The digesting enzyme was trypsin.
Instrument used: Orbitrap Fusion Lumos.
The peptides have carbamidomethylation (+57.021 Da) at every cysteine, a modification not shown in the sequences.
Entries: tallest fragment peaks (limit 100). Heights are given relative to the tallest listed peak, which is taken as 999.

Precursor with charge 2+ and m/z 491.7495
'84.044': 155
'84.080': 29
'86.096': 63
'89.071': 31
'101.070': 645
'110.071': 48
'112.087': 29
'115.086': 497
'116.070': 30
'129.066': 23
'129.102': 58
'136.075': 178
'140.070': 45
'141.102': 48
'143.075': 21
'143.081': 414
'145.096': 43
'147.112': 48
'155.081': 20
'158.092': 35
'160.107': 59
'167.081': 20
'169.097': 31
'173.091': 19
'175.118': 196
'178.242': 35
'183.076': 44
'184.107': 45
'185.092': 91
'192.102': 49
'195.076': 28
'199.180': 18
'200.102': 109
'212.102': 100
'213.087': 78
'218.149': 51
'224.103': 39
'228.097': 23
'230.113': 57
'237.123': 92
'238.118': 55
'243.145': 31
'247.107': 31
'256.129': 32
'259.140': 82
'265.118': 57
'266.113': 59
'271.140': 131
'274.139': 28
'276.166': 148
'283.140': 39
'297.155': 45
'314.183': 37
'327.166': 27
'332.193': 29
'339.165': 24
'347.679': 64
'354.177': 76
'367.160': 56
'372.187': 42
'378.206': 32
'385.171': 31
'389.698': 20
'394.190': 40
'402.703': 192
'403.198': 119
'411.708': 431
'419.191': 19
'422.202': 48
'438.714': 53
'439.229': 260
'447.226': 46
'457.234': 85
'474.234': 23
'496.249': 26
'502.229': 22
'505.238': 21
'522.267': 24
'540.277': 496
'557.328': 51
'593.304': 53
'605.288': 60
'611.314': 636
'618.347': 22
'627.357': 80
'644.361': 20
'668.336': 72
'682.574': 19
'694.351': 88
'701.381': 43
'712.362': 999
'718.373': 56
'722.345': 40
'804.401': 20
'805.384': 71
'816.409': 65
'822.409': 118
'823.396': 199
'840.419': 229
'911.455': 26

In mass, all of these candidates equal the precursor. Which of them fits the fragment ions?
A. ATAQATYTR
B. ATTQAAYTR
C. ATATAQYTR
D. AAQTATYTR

D, that is, AAQTATYTR. Count the b and y ions that match: 8 for A, 6 for B, 5 for C and 11 for D.

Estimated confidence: high, 99%
Interpreted peaks:
y6 712.362
immonium Q 101.070
y5 611.314
a2 115.086
y4 540.277
y7-H2O^2 411.708
b2 143.081
y3 439.229
y7 840.419
y7-NH3 823.396
y1 175.118
immonium Y 136.075
immonium Q-NH3 84.044
y2 276.166
b3 271.140
y7-H2O 822.409
internal AQ 200.102
internal QT-H2O 212.102
internal TY-CO 237.123
y6-H2O 694.351
y2-NH3 259.140
b4-H2O 354.177
y6-H2O^2 347.679
internal TY 265.118
internal QT 230.113
y5-H2O 593.304
y3-NH3 422.202
y8-H2O^2 447.226
y5-H2O^2 297.155
internal TA-CO 145.096
b4 372.187
y1-NH3 158.092
internal TAT-H2O 256.129
a3 243.145
internal TY-H2O 247.107
immonium R-NH3 112.087
internal TAT 274.139
y8 911.455
y4-H2O 522.267
internal TA-H2O 155.081
internal TA 173.091